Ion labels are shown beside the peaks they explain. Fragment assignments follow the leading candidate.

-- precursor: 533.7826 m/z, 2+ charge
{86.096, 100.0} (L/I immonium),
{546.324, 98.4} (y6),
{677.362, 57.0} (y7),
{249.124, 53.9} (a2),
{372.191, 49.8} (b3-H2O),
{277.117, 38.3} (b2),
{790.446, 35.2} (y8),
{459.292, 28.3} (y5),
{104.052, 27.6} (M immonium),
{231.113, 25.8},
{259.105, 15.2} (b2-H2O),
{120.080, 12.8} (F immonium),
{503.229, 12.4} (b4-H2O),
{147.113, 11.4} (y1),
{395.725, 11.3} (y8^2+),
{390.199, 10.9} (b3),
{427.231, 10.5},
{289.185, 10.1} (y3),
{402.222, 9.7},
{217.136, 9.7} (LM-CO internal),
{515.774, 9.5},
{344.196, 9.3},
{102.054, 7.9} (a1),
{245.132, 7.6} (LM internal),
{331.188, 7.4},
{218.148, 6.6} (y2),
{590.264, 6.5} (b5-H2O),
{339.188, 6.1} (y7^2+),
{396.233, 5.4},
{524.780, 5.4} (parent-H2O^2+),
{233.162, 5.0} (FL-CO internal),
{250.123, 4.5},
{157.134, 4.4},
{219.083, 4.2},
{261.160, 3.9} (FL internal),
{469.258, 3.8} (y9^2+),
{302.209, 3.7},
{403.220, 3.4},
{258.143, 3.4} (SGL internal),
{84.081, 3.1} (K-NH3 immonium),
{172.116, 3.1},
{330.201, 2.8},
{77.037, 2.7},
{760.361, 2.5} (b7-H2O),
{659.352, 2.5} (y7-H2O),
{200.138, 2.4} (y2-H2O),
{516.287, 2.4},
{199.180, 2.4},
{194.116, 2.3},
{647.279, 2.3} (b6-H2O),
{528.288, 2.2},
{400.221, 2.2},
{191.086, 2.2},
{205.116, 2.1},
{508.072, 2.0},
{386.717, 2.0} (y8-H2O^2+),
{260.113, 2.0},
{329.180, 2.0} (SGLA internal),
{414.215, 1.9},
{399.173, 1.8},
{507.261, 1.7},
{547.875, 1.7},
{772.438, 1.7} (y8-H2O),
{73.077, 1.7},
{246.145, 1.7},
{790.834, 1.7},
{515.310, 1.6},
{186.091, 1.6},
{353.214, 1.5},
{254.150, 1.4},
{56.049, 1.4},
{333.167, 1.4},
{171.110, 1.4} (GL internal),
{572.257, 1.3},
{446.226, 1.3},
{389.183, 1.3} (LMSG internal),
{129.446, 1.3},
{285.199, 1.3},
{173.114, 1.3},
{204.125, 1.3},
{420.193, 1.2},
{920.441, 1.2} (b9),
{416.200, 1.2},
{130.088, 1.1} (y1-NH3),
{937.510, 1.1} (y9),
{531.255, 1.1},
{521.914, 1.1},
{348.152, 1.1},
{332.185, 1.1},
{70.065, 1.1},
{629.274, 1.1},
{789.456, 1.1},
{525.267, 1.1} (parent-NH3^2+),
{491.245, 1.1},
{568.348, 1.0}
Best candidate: EFLMSGLAAK (confidence 0.99)
Mods: none | Precursor error: -2.1 ppm | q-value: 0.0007 | Neutral mass: 1065.551 Da

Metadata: Protease for the digest: trypsin. Method used for fragmentation: CID.